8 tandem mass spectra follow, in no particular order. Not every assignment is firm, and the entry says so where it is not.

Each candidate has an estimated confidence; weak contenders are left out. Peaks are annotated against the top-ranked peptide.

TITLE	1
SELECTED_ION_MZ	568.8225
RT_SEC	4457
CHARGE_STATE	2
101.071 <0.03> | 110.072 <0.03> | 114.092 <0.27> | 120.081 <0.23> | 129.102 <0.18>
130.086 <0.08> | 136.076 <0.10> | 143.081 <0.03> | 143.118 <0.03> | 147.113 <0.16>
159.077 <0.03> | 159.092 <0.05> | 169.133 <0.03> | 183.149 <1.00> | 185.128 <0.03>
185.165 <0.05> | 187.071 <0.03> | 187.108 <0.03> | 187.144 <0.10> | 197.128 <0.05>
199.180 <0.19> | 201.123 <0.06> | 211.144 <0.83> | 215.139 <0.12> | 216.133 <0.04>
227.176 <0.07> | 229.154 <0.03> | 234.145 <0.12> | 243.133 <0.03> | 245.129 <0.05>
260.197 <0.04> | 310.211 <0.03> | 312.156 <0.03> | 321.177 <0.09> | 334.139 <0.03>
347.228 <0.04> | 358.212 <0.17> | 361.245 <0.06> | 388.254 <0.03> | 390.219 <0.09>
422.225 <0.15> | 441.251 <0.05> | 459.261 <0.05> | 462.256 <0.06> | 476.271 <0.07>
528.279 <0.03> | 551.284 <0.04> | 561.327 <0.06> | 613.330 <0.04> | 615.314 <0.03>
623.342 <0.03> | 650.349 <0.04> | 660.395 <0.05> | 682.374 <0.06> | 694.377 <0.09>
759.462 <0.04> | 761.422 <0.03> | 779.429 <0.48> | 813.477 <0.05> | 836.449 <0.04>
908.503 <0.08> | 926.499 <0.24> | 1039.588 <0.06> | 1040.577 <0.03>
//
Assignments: 147.113 [y1 +K]; 234.145 [y2 +S]; 321.177 [y3 +S]; 422.225 [y4 +T]; 682.374 [y6 +IF]; 779.429 [y7 +P]; 390.219 [y7^2+]; 926.499 [y8 +F]; 1039.588 [y9 +L]; 211.144 [b2 +PL]; 358.212 [b3 +F]; 129.102 [y1-H2O]; 130.086 [y1-NH3]; 216.133 [y2-H2O]; 551.284 [y5-H2O]; 761.422 [y7-H2O]; 183.149 [a2]; 245.129 [int. FP]; 459.261 [int. PIFT]; 120.081 [F immonium]
Peptide call: PLFPIFTSSK, probability 99%
Bond coverage: 8 of 9
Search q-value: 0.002
Order taken from the database: I5-F6

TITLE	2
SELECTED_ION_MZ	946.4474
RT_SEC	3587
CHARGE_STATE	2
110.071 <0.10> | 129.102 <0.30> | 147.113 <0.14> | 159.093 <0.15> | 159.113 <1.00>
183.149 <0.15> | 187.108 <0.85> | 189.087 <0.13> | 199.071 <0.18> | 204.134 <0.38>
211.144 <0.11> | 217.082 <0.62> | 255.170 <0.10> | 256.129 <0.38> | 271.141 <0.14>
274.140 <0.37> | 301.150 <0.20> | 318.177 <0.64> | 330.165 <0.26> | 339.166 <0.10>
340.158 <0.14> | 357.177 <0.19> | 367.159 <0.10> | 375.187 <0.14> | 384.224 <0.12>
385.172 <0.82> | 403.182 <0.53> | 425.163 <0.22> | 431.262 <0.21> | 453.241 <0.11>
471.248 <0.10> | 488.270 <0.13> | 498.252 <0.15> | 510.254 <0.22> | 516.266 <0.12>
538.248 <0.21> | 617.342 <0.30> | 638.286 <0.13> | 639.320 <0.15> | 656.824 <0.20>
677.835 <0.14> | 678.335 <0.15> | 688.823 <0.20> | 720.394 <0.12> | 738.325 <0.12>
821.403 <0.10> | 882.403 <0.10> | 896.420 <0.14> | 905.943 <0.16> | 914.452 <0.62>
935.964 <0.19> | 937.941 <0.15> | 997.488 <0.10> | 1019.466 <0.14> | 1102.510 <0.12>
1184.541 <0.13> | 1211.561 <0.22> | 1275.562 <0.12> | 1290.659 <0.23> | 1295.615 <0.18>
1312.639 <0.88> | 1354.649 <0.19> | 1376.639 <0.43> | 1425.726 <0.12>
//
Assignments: 147.113 [y1 +K]; 204.134 [y2 +G]; 318.177 [y3 +N]; 431.262 [y4 +L]; 617.342 [y5 +W]; 882.403 [y7 +QD[Cation:Na]]; 1019.466 [y8 +H]; 1376.639 [y11 +PIM[Oxidation]]; 688.823 [y11^2+]; 187.108 [b2 +SV]; 274.140 [b3 +S]; 403.182 [b4 +E]; 516.266 [b5 +L]; 1275.562 [b11]; 638.286 [b11^2+]; 129.102 [y1-H2O]; 301.150 [y3-NH3]; 1102.510 [y9-CH4SO]; 1312.639 [y11-CH4SO]; 656.824 [y11-CH4SO^2+]; 1425.726 [y12-CH4SO]; 256.129 [b3-H2O]; 385.172 [b4-H2O]; 498.252 [b5-H2O]; 1211.561 [b11-CH4SO]; 159.113 [a2]; 375.187 [a4]; 488.270 [a5]; 914.452 [parent-CH4SO^2+]; 937.941 [parent-NH3^2+]; 183.149 [int. LP-CO]; 189.087 [int. SE-CO]; 199.071 [int. SE-H2O]; 211.144 [int. LP]; 217.082 [int. SE]; 330.165 [int. SEL]; 110.071 [H immonium]; 159.093 [W immonium]
Peptide call: SVSELPIM[Oxidation]HQDWLNGK + a sodium ion in place of a proton (+21.982 Da) (site open), probability 90%

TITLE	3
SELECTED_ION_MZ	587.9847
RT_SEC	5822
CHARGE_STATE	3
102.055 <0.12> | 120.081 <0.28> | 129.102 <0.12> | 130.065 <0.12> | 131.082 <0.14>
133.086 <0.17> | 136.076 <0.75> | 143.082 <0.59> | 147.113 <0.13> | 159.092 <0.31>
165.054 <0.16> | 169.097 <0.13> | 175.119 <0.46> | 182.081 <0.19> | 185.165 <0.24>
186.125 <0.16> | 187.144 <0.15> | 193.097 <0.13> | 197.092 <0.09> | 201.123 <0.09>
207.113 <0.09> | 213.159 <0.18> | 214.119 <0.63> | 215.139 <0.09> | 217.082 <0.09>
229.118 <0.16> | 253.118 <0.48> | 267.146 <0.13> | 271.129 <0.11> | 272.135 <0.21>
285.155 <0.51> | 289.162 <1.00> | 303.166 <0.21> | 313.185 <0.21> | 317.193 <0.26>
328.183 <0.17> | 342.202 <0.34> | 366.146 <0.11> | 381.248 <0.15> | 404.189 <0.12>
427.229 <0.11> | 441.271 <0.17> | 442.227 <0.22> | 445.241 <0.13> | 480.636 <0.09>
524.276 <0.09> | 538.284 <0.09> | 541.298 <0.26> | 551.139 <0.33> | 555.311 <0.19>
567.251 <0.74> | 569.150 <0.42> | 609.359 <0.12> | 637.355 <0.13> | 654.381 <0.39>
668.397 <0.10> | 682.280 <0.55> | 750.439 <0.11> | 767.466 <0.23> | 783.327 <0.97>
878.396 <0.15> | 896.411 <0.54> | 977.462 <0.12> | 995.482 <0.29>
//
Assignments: 175.119 [y1 +R]; 289.162 [y2 +N]; 404.189 [y3 +N[Deamidated]]; 567.251 [y4 +Y]; 682.280 [y5 +D]; 783.327 [y6 +T]; 896.411 [y7 +L]; 995.482 [y8 +V]; 214.119 [b2 +VN]; 313.185 [b3 +V]; 541.298 [b5 +LD]; 654.381 [b6 +L]; 767.466 [b7 +I]; 272.135 [y2-NH3]; 878.396 [y7-H2O]; 977.462 [y8-H2O]; 197.092 [b2-NH3]; 524.276 [b5-NH3]; 637.355 [b6-NH3]; 750.439 [b7-NH3]; 186.125 [a2]; 185.165 [int. VL-CO]; 187.144 [int. LT-CO]; 201.123 [int. LD-CO]; 213.159 [int. VL]; 215.139 [int. LT]; 217.082 [int. TD]; 229.118 [int. LD]; 342.202 [int. LDL]; 441.271 [int. VLDL]; 442.227 [int. NVLD]; 136.076 [Y immonium]
Peptide call: VNVLDLIVLTDYN[Deamidated]NR, probability 98%
Bond coverage: 12 of 14
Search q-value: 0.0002
Order taken from the database: V1-N2, L4-D5

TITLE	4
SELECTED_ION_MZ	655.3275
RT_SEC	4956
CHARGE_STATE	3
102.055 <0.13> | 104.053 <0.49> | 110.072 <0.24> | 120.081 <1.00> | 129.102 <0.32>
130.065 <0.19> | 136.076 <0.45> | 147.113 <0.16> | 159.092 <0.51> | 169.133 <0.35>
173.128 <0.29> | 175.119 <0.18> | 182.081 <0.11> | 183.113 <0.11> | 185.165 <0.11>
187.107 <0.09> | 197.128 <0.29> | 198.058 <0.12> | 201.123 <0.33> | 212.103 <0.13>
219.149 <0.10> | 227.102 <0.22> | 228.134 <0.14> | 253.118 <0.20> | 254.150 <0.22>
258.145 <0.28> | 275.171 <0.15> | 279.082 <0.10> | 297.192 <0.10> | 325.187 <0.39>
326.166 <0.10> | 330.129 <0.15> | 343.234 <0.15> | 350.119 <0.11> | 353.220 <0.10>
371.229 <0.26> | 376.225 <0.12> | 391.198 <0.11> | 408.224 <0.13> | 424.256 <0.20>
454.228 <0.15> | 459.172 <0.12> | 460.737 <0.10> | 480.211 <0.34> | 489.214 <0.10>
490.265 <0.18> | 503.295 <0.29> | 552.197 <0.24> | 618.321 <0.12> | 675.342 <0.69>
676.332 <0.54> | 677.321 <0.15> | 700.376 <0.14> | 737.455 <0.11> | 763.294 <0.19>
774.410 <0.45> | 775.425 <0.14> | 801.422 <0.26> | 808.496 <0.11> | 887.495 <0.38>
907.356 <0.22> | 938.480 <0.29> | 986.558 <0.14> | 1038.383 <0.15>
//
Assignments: 175.119 [y1 +R]; 503.295 [y5]; 618.321 [y6 +D]; 675.342 [y7 +G]; 774.410 [y8 +V]; 887.495 [y9 +L]; 986.558 [y10 +V]; 279.082 [b2 +MM[Oxidation]]; 350.119 [b3 +A]; 552.197 [b5 +MA]; 763.294 [b7 +PN]; 228.134 [int. VGA]; 258.145 [int. TVG]; 325.187 [int. PNL]; 104.053 [M immonium]
Peptide call: MM[Oxidation]AMAPNLTVLVGDTVGAR via the M+1 peak, probability 35%; else M[Oxidation]MAMAPNLTVLVGDTVGAR via the M+1 peak, probability 35%; else M[Oxidation]MAMAPN[Deamidated]LTVLVGDTVGAR, probability 20%

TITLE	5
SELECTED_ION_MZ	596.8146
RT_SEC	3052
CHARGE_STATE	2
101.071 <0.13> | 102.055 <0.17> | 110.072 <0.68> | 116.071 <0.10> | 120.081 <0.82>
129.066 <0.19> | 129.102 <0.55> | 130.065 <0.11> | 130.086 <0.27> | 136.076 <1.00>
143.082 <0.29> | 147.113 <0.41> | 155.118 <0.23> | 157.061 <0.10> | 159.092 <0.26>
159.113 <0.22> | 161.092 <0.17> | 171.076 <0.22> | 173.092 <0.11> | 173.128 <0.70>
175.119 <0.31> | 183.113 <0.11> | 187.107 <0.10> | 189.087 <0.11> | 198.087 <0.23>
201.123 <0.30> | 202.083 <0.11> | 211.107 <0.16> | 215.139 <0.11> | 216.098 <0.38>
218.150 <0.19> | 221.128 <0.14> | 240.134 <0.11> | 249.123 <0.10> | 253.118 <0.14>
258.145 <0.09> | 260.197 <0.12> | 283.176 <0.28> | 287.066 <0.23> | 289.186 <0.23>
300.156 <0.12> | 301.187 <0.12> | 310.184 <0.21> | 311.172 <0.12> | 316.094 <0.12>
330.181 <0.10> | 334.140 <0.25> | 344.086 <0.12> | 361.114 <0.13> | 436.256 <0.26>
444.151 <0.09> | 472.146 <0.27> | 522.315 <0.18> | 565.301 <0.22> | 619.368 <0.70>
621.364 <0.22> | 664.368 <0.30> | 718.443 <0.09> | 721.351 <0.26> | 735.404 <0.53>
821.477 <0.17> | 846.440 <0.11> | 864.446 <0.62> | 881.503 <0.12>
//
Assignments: 147.113 [y1 +K]; 218.150 [y2 +A]; 289.186 [y3 +A]; 436.256 [y4 +F]; 565.301 [y5 +E]; 664.368 [y6 +V]; 735.404 [y7 +A]; 864.446 [y8 +E]; 129.066 [b2 +AG]; 216.098 [b3 +S]; 129.102 [y1-H2O]; 130.086 [y1-NH3]; 201.123 [y2-NH3]; 846.440 [y8-H2O]; 198.087 [b3-H2O]; 311.172 [b4-H2O]; 101.071 [a2]; 240.134 [int. GSI-H2O]; 258.145 [int. GSI]; 300.156 [int. EAV]; 102.055 [E immonium]; 120.081 [F immonium]
Peptide call: AGSIEAVEFAAK, probability 99%
Bond coverage: 10 of 11
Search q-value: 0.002
Order taken from the database: A1-G2

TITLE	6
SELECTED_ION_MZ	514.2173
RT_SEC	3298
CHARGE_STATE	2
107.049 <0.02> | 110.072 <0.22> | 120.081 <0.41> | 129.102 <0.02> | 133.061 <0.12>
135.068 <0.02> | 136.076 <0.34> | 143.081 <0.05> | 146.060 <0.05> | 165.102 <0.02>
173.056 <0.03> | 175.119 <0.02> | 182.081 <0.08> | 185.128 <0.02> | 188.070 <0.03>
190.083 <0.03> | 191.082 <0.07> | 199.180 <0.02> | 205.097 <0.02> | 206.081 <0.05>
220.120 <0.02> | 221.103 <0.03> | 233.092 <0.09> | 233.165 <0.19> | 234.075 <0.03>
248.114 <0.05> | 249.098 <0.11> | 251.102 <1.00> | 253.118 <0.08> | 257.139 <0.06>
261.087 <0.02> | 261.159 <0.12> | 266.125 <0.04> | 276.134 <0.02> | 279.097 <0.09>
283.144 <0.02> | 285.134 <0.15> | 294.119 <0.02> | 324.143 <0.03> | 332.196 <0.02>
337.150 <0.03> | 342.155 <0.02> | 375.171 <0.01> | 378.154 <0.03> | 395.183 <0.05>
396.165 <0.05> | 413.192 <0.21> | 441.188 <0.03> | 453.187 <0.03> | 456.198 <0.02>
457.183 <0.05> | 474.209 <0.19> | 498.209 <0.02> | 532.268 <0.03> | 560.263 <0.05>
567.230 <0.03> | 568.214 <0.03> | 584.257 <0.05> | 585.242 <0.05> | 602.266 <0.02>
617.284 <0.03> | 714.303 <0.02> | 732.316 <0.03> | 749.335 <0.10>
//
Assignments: 133.061 [y1 +N]; 190.083 [y2 +G]; 337.150 [y3 +F]; 474.209 [y4 +H]; 602.266 [y5 +Q]; 749.335 [y6 +F]; 375.171 [y6^2+]; 279.097 [b2 +DY]; 173.056 [y2-NH3]; 456.198 [y4-H2O]; 457.183 [y4-NH3]; 585.242 [y5-NH3]; 732.316 [y6-NH3]; 261.087 [b2-H2O]; 251.102 [a2]; 205.097 [int. FG]; 257.139 [int. HF-CO]; 266.125 [int. QH]; 276.134 [int. FQ]; 285.134 [int. HF]; 342.155 [int. HFG]; 413.192 [int. FQH]; 560.263 [int. FQHF]; 110.072 [H immonium]; 120.081 [F immonium]; 136.076 [Y immonium]
Peptide call: DYFQHFGN, probability 99%
Bond coverage: 6 of 7
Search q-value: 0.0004
Termini: one end was not made by the enzyme
Order taken from the database: D1-Y2

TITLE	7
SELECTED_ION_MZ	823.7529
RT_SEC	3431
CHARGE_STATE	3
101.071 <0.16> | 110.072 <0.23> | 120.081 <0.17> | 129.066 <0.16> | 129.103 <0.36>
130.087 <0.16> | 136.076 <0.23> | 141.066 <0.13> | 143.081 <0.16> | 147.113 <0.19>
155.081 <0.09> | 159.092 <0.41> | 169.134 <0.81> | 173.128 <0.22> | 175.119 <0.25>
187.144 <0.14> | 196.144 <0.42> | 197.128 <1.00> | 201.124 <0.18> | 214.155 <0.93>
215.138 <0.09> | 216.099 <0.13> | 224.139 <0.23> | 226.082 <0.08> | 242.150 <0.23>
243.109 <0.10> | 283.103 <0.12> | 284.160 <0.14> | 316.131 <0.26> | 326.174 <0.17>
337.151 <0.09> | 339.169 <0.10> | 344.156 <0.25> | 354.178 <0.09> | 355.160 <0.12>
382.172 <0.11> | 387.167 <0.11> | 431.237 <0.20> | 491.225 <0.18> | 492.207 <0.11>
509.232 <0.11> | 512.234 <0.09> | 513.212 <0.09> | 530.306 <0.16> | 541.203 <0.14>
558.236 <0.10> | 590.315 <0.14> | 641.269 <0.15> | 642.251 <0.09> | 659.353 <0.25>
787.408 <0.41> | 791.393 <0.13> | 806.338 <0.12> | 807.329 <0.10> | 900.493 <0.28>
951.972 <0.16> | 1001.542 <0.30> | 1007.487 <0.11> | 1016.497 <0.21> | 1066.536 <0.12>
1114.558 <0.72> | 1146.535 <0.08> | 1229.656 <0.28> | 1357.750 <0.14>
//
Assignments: 175.119 [y1 +R]; 431.237 [y3 +QQ]; 530.306 [y4 +V]; 659.353 [y5 +E]; 787.408 [y6 +Q]; 900.493 [y7 +L]; 1001.542 [y8 +T]; 1229.656 [y10 +DL]; 1357.750 [y11 +K]; 951.972 [y16^2+]; 1016.497 [y17^2+ +E]; 1114.558 [y19^2+ +PV]; 242.150 [b2 +QL]; 1007.487 [y17-H2O^2+]; 224.139 [b2-H2O]; 101.071 [a1]; 214.155 [a2]; 326.174 [int. PVE]; 512.234 [int. PVEGE]
Peptide call: QLPVEGEETEKDLTLQEVQQR, probability 99%
Bond coverage: 12 of 20
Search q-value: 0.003
Termini: one end was not made by the enzyme
Order taken from the database: Q1-L2, P3-V4, G6-E10, D12-L13

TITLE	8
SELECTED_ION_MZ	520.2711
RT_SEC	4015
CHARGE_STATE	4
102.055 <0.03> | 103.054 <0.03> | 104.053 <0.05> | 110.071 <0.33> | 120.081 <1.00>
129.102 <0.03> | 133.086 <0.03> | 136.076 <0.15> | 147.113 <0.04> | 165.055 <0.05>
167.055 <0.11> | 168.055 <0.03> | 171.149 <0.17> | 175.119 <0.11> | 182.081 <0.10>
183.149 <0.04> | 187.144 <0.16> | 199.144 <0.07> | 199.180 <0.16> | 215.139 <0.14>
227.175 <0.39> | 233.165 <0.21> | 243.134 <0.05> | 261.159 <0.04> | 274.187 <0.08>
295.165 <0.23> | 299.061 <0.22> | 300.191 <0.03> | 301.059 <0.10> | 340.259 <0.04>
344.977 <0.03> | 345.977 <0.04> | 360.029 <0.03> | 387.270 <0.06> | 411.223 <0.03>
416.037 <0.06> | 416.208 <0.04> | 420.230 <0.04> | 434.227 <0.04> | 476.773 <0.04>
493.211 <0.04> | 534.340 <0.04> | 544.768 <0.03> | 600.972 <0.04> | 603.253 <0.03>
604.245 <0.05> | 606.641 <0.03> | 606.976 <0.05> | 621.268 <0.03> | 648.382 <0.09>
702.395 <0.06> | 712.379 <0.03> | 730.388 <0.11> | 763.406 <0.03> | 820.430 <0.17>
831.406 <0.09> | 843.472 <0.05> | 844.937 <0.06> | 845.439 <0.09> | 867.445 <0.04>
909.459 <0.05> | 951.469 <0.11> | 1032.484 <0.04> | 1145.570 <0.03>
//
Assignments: 175.119 [y1 +R]; 274.187 [y2 +V]; 387.270 [y3 +I]; 534.340 [y4 +F]; 648.382 [y5 +N]; 763.406 [y6 +D]; 820.430 [y7 +G]; 951.469 [y8 +M]; 544.768 [y9^2+ +H]; 844.937 [y14^2+]; 909.459 [y15^2+ +E]; 606.641 [y15^3+]; 261.159 [b2 +FL]; 233.165 [a2]; 215.139 [int. LE-CO]; 243.134 [int. LE]; 102.055 [E immonium]; 104.053 [M immonium]; 110.071 [H immonium]; 120.081 [F immonium]; 136.076 [Y immonium]; 606.976 [y15^3+ M+1]; 845.439 [y14^2+ M+1]
Peptide call: FLEAYRPIHMGDNFIVR, probability 99%
Bond coverage: 11 of 16
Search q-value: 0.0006
Termini: one end was not made by the enzyme
Order taken from the database: F1-L2, A4-I8

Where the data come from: Species sampled: Drosophila melanogaster. Proteins were cut into peptides with trypsin. The peptide ions were fragmented by HCD; the mass spectrometer was Q Exactive.